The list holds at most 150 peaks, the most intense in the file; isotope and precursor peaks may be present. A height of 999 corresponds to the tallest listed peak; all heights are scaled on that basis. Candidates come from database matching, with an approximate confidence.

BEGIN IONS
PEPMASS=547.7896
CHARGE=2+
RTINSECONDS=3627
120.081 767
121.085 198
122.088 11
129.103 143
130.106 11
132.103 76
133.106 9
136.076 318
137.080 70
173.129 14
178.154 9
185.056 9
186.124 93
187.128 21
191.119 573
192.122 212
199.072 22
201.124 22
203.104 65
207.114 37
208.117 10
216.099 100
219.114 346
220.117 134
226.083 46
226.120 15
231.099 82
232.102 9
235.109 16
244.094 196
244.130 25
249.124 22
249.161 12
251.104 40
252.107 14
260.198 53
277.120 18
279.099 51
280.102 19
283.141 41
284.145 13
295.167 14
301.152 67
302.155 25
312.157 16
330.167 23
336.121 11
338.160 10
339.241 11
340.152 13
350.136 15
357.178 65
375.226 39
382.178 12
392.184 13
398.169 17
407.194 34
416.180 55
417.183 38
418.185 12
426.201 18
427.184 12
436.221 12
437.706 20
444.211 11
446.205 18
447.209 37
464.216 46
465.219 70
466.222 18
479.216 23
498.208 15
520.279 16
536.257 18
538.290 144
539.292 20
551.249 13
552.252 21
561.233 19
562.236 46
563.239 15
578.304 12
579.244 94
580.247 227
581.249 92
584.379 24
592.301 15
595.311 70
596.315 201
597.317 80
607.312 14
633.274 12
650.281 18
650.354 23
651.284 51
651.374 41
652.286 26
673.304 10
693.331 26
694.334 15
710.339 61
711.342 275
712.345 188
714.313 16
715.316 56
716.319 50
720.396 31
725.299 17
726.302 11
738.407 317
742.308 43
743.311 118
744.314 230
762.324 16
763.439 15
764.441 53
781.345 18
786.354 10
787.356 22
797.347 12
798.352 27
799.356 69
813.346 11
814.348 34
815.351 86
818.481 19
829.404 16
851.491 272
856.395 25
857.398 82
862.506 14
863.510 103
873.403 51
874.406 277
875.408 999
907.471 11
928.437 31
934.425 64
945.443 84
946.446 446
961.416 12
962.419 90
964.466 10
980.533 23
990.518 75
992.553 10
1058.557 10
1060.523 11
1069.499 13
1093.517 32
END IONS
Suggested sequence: NEISIYDKL, probability 99%
Modifications: none | Theoretical neutral mass: 1093.5655 Da | Bond coverage: 8 of 8 | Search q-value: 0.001 | Protein: Bombesin receptor-activated protein C6orf89 (C6orf89, Q6UWU4) | Location: 6-14 | Organism: Homo sapiens
Ion assignments: 132.103 y1, 133.106 y1 isotope, 136.076 imm(Y), 137.080 imm(Y) isotope, 216.099 a2, 226.083 b2-H2O, 244.094 b2, 260.198 y2, 312.157 int(EIS-H2O), 330.167 int(EIS), 340.152 b3-NH3, 357.178 b3, 375.226 y3, 392.184 int(IYD), 407.194 int(YDK), 426.201 b4-H2O, 427.184 b4-NH3, 444.211 b4, 479.216 int(SIYD), 520.279 y4-H2O, 538.290 y4, 539.292 y4 isotope, 651.374 y5, 720.396 y6-H2O, 738.407 y6, 851.491 y7, 980.533 y8
Another precursor seems to contribute: FAYDGKDYL (2+), giving 219.114 b2, 295.167 y2, 382.178 b3, 595.311 y5, 710.339 y6, 797.347 b7, 873.403 y7

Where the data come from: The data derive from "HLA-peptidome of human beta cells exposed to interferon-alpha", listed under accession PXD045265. The sample was prepared from Homo sapiens. Immunopeptidomics of the human ECN90 beta-cell line, resting or exposed to interferon-alpha, to see how the cytokine changes the HLA class I peptide repertoire. Only interferon-alpha-treated runs are present in this subset, with biological replicates split into odd and even HPLC fractions. Conditions of this sample: strain: ECN90 beta-cell line; material: pancreatic beta cells; treatment: interferon-alpha; fraction: odd HPLC fractions pool. No protease step here; the peptides were measured undigested. Spectrometer: Q Exactive HF.